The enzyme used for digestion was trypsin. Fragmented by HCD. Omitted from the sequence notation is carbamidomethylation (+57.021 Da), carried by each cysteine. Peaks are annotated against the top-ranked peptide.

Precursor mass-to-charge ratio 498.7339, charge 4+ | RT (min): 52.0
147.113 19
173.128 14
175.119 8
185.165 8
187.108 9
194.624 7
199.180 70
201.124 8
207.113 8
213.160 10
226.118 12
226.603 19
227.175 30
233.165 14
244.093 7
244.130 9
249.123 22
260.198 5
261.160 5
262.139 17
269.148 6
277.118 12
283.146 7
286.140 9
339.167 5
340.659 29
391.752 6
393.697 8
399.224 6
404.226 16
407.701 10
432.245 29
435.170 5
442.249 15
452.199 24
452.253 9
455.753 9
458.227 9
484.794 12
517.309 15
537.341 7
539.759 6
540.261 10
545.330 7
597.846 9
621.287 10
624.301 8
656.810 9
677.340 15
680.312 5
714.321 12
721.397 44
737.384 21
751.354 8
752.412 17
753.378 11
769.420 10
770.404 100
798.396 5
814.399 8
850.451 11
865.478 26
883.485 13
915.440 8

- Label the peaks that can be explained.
  y1 175.119, y4 404.226, y5 517.309, y6 677.340, y7 814.399, y7++ 407.701, y8 915.440, y8++ 458.227, y9++ 539.759, y10++ 621.287, y11++ 656.810, y12++ 714.321, b3 452.199, b3++ 226.603, b4++ 283.146, b5 680.312, b5++ 340.659, b6 751.354, b3-NH3 435.170

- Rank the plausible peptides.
  #1 [Carbamyl]-RHDIDAYYTHCLAASR (high, 99%)

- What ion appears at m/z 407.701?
  What appears at m/z 407.701 is y7++, namely the last 7 residues (HCLAASR), charge 2+.

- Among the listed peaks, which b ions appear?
  b3, b4, b5 and b6.

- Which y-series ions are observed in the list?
  y1, y4, y5, y6, y7, y8, y9, y10, y11 and y12.